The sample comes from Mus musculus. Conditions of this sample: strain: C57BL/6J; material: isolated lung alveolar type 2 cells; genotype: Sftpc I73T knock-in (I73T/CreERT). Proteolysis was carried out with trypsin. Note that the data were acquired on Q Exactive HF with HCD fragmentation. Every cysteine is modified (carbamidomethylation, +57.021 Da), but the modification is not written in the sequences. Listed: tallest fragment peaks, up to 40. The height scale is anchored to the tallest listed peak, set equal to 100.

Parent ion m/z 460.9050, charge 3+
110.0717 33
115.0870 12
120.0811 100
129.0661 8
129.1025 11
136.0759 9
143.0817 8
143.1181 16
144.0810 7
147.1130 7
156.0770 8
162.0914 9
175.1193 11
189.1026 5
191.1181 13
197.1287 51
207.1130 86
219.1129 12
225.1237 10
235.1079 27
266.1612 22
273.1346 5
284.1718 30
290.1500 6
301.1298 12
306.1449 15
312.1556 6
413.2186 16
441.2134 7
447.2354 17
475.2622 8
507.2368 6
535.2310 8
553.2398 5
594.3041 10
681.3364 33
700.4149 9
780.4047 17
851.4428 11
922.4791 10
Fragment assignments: 120.08 -> immonium F; 175.12 -> y1; 475.26 -> y4
Peptide call: LDSAMQFLTAQR, low, 60%; alternatively AFASDNHLQIHK, very low, 5%
Different peptides fit this precursor.
Observed mass: 1379.693 Da